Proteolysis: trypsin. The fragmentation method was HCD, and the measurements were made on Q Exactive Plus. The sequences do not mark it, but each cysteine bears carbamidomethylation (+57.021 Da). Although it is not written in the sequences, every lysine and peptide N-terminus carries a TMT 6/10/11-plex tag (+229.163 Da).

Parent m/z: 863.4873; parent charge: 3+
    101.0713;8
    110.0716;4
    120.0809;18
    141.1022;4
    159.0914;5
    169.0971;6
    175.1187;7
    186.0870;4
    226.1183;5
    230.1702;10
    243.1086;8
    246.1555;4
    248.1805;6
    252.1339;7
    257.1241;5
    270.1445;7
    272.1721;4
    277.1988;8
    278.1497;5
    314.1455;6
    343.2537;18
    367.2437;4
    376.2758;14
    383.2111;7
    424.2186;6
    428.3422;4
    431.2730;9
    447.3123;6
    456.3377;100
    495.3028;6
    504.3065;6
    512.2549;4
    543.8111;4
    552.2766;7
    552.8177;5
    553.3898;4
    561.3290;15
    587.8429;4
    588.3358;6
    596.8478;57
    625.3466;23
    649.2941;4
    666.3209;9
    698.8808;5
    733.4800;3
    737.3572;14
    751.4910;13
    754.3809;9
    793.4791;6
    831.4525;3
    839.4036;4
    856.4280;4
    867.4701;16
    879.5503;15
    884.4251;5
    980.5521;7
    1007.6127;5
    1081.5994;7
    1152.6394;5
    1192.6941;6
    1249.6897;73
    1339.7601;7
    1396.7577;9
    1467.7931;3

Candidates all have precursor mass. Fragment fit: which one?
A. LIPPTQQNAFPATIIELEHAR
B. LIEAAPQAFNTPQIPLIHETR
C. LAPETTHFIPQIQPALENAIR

Pick A, LIPPTQQNAFPATIIELEHAR. Matching the b and y ions to the spectrum gives 22 for A, 3 for B and 2 for C.

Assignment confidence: 0.99
Peak assignments: 101.07 imm Q, 110.07 imm H, 120.08 imm F, 141.10 int. PA-CO, 169.10 int. PA, 175.12 y1, 186.09 int. NA, 230.17 intact tag, 243.11 int. QN, 246.16 y2, 252.13 int. PAT-H2O, 257.12 int. QQ, 270.14 int. PAT, 314.15 int. QNA, 343.25 b1, 383.21 y3, 424.22 int. PPTQ, 428.34 a2, 456.34 b2, 512.25 y4, 552.28 int. PPTQQ, 553.39 b3, 625.35 y5, 666.32 int. PPTQQN, 698.88 y12(2+), 733.48 b5-H2O, 737.36 y6-NH3, 751.49 b5, 754.38 y6, 867.47 y7, 879.55 b6, 980.55 y8, 1007.61 b7, 1081.60 y9, 1152.64 y10, 1192.69 b9, 1249.69 y11, 1339.76 b10, 1396.76 y12, 1467.79 y13